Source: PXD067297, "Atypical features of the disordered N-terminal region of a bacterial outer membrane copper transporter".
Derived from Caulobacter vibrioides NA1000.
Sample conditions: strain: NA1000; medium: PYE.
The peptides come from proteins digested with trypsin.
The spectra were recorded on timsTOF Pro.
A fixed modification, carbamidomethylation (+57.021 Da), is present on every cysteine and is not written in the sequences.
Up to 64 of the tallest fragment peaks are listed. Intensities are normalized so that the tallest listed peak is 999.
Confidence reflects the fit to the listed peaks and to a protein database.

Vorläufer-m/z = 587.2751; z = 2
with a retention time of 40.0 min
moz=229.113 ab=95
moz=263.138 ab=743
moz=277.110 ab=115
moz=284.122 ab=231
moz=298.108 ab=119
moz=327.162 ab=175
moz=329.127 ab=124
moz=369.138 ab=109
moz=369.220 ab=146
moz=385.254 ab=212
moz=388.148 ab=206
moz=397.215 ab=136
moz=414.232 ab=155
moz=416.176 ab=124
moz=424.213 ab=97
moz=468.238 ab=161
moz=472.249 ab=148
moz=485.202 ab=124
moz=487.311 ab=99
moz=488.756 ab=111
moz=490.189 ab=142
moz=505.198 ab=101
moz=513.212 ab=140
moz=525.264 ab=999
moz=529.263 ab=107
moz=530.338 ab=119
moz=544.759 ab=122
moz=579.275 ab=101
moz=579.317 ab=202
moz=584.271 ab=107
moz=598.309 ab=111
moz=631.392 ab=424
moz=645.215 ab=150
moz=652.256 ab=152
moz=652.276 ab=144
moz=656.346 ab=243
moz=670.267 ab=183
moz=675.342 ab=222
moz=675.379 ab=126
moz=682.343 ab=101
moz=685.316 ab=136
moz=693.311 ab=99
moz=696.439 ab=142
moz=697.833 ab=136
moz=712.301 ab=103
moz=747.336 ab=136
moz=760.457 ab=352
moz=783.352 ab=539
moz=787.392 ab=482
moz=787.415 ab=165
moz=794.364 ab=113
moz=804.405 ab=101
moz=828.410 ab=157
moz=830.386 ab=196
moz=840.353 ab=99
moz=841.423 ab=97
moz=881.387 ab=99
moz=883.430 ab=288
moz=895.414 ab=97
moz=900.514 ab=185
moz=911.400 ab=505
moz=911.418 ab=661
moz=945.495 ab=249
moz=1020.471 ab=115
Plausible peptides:
1. EADAPEGLQPF | moderate, 70%
2. anything else | very weak, 30%
Measured neutral mass: 1172.536 Da
Peaks accounted for:
263.138 → y2
284.122 → int(DAP)
298.108 → b3-H2O
369.138 → b4-H2O
525.264 → int(PEGLQ)
652.256 → b7-H2O
670.267 → b7
783.352 → b8
787.392 → y7
841.423 → y8-NH3
911.418 → b9